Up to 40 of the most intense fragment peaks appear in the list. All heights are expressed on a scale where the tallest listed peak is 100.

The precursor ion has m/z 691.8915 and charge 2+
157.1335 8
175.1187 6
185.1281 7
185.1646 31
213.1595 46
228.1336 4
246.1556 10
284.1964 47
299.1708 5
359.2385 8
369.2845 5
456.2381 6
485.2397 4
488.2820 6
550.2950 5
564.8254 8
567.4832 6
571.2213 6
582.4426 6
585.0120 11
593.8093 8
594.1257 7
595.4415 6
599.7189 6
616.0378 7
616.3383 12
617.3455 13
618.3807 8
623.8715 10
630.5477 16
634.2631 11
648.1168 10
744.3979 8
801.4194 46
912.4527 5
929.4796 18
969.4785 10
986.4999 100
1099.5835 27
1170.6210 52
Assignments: 175.1187 -> y1; 246.1556 -> y2; 359.2385 -> y3; 488.2820 -> y4; 616.3383 -> y5; 744.3979 -> y6; 801.4194 -> y7; 929.4796 -> y8; 986.4999 -> y9; 1099.5835 -> y10; 550.2950 -> y10^2+; 1170.6210 -> y11; 213.1595 -> b2; 284.1964 -> b3; 912.4527 -> y8-17; 456.2381 -> y8-18^2+; 969.4785 -> y9-17; 485.2397 -> y9-17^2+; 185.1646 -> a2; 157.1335 -> int AL-28; 185.1281 -> int AL; 299.1708 -> int LGQ
Best match: IVALGQGQQEIAR
Match confidence: 99%
Modifications: none; Molecular formula: C59H103N19O19; Theoretical neutral mass: 1381.7678 Da; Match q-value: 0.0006; Source protein: Dynein heavy chain (SS50377_14661, V6LX80); Position in protein: 4454-4466; Organism: Spironucleus salmonicida; Residues whose order the peaks leave open: I1-V2

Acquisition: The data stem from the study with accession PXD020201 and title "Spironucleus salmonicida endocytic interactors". The sample was obtained from Spironucleus salmonicida. The study looks at the endocytic system of Giardia lamblia and related metamonads, including clathrin heavy chain (CHC) and light chain across lineages. For Spironucleus salmonicida, HA-tagged CHC interactors were identified by native (non-cross-linked) co-immunoprecipitation, with co-IPs from non-transgenic wild-type parasites as controls. Native anti-HA co-immunoprecipitation from wild-type and HA-CHC transgenic S. salmonicida trophozoites without cross-linking; SDS-PAGE, Instant blue staining, in-gel trypsin digestion; label-free LC-MS/MS on Orbitrap Fusion Lumos; Scaffold spectral-count filtering. The sample: extract: native anti-HA co-immunoprecipitation eluate. Enzyme: trypsin. Instrument = Orbitrap Fusion Lumos.